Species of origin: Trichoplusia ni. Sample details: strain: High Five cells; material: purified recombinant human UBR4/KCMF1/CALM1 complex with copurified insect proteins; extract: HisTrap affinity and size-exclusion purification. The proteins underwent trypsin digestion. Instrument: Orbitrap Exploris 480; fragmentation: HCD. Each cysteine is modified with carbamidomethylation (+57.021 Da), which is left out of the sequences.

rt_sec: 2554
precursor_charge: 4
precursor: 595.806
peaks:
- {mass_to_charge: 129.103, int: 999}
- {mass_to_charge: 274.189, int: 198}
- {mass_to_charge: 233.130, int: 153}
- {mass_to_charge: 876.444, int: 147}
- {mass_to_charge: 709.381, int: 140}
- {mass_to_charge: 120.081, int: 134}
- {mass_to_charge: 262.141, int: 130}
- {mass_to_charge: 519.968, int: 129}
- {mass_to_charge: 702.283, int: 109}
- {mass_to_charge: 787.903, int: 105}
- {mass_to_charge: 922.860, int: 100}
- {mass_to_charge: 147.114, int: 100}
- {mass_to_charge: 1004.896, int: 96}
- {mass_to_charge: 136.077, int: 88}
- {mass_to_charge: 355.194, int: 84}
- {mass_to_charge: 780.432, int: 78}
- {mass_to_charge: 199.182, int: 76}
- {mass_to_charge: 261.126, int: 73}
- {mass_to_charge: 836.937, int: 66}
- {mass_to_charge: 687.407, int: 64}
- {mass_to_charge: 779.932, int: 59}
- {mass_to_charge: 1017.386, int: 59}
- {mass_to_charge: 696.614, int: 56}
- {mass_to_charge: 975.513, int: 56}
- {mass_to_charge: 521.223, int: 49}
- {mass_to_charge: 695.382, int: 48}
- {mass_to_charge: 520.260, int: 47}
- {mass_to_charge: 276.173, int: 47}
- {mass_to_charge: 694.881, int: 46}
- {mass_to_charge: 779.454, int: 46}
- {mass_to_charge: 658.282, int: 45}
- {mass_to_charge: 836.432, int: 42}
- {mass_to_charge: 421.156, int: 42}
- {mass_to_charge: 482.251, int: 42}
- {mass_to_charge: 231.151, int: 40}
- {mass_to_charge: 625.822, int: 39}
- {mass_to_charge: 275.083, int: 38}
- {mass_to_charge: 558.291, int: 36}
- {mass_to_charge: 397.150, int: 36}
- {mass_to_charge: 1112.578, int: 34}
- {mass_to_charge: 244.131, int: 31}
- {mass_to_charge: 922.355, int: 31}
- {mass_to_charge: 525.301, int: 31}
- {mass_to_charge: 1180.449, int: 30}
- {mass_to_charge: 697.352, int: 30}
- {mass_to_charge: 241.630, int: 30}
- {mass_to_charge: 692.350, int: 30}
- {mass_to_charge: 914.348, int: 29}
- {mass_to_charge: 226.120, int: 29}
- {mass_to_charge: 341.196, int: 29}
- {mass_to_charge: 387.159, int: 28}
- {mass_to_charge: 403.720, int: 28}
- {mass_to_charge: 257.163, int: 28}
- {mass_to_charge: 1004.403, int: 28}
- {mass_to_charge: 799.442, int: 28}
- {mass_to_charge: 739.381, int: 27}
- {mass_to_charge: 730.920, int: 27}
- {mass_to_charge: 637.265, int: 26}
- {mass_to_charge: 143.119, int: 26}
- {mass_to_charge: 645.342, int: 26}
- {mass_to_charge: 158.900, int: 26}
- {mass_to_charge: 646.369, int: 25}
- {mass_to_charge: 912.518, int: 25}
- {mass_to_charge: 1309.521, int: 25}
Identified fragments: 274.189: y2, 520.260: y4, 876.444: y7, 975.513: y8, 1112.578: y9, 739.381: y12++, 787.903: y13++, 836.432: y14++, 482.251: b4, 241.630: b4++, 709.381: b6, 355.194: b6++, 403.720: b7++, 257.163: y2-NH3, 692.350: b6-NH3, 697.352: PPVEHH internal, 836.937: y14++ iso1
Top hit: TRHSLNPPVEHHVGWIMDVR, high
Modified residues: none; Explained intensity: 24%; Bonds covered: 9 of 19; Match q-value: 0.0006; Protein match: La-related protein 1-like (LOC113508673, A0A7E5X2W4); Residues: 976-995; Order not shown by the fragments: T1-S4, L5-N6, V9-H11, G14-I16, M17-D18, V19-R20